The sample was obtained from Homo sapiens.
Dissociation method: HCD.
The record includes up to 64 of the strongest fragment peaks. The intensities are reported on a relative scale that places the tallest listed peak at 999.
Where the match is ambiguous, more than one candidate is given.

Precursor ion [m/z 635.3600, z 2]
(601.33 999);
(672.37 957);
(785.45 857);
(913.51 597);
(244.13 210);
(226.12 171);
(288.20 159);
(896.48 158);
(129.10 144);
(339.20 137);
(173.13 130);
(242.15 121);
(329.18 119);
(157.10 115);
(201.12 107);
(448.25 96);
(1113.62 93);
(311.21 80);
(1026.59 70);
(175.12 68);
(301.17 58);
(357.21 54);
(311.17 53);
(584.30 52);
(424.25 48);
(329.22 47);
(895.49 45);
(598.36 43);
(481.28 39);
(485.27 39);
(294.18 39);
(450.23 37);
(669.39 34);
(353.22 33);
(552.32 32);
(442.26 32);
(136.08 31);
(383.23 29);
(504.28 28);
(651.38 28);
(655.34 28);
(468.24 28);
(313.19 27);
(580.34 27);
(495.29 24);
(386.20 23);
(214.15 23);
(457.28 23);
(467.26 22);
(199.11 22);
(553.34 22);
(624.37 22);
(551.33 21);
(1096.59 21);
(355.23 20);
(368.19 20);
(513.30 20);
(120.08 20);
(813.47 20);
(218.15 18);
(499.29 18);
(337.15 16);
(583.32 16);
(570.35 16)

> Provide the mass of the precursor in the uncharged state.
Evaluating 2 × (m/z − 1.00728) gives 1268.705 Da.

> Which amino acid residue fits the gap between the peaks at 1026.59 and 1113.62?
That is a gap of 87.03, so it matches serine (S) (residue mass 87.03).

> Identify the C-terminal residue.
Arginine, written R.

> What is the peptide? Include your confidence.
GVSLQLAPSELR, probability 0.99

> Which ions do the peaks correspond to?
129.10 a2 | 157.10 b2 | 173.13 internal SL-CO | 175.12 y1 | 201.12 internal SL | 214.15 internal LQ-CO | 226.12 b3-H2O | 242.15 internal LQ | 244.13 b3 | 288.20 y2 | 311.17 internal SLQ-H2O | 313.19 internal QLA | 329.18 internal SLQ | 329.22 a4 | 339.20 b4-H2O | 355.23 internal LQL | 357.21 b4 | 448.25 y8-H2O²⁺ | 457.28 a5 | 467.26 b5-H2O | 485.27 b5 | 504.28 y4 | 580.34 b6-H2O | 583.32 y5-H2O | 584.30 y5-NH3 | 598.36 b6 | 601.33 y5 | 651.38 b7-H2O | 655.34 y6-NH3 | 669.39 b7 | 672.37 y6 | 785.45 y7 | 895.49 y8-H2O | 896.48 y8-NH3 | 913.51 y8 | 1026.59 y9 | 1096.59 y10-NH3 | 1113.62 y10

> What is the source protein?
Zinc transporter ZIP4 (SLC39A4, Q6P5W5), residues 449 to 460.

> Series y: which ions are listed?
y1, y2, y4, y5, y6, y7, y8, y9 and y10.